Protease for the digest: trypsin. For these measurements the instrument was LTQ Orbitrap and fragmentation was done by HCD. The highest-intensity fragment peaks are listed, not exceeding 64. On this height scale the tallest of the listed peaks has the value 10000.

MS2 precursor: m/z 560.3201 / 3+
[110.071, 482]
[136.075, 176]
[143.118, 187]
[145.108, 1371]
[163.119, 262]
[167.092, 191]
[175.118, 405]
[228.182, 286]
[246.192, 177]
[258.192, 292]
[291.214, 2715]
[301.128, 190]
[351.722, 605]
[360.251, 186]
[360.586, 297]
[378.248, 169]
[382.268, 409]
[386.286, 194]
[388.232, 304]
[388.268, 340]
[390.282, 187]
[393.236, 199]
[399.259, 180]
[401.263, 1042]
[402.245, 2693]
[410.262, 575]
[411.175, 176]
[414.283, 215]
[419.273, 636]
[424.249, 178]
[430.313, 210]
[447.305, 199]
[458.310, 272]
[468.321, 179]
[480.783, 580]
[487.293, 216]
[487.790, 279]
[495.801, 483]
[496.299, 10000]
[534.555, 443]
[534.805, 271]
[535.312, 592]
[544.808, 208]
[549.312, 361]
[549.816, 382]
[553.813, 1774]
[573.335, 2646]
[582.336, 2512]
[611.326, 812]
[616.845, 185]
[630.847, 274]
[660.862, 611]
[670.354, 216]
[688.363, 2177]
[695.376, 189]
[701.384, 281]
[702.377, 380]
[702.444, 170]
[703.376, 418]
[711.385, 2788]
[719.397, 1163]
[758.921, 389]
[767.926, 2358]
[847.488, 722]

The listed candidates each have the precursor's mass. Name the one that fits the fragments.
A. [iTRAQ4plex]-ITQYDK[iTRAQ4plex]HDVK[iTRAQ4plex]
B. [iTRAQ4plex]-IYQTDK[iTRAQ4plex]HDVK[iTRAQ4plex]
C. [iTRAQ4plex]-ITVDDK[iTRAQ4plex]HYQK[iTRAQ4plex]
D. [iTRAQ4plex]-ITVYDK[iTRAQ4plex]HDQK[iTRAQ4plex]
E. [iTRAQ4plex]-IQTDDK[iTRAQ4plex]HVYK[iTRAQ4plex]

Option C, [iTRAQ4plex]-ITVDDK[iTRAQ4plex]HYQK[iTRAQ4plex]. Tally of matched b and y ions: 6 for A, 5 for B, 16 for C, 9 for D and 4 for E.

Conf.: very high
Fragment ions: 110.071 (immonium H), 136.075 (immonium Y), 145.108 (intact tag), 258.192 (b1), 291.214 (y1), 301.128 (HY internal), 382.268 (K[iTRAQ4plex]H-CO internal), 388.232 (DK[iTRAQ4plex] internal), 401.263 (y2-H2O), 402.245 (y2-NH3), 410.262 (K[iTRAQ4plex]H internal), 419.273 (y2), 430.313 (a3), 458.310 (b3), 480.783 (b6++), 487.790 (y5-NH3++), 496.299 (y5++), 544.808 (y6-H2O++), 549.312 (b7++), 549.816 (b7++ isotope), 553.813 (y6++), 573.335 (b4), 582.336 (y3), 611.326 (y7++), 630.847 (b8++), 660.862 (y8++), 670.354 (b5-H2O), 688.363 (b5), 701.384 (y4-H2O), 711.385 (y9++), 719.397 (y4)